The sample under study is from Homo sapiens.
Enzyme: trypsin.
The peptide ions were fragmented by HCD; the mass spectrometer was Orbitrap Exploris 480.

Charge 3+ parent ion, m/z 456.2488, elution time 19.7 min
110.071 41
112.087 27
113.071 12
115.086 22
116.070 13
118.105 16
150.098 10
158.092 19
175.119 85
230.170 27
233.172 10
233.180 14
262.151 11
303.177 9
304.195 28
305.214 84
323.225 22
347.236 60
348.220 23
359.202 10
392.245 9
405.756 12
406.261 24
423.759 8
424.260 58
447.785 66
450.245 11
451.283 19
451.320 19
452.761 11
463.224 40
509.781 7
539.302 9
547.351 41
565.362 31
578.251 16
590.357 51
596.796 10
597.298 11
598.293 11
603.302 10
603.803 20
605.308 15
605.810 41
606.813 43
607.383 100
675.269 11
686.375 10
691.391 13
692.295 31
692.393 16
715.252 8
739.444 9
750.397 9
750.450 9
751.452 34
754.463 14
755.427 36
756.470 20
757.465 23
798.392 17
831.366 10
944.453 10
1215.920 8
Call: (+304.21)-TLRNDNSSR, 0.98
Modified residues: a TMTpro tag on the N-terminus
Chemical formula: C48[13C]7H96N18[15N]2O20
Measured neutral mass: 1365.725 Da
Explained peaks:
y1 175.119
whole tag 305.214
y4 463.224
y6 692.295
imm(R-NH3) 112.087
b1 406.261
y1-NH3 158.092
y5 578.251
y2 262.151
y6-NH3 675.269
b5^2+ 452.761
prec-H2O^3+ 450.245
y7-NH3 831.366
y8-NH3 944.453
b6^2+ 509.781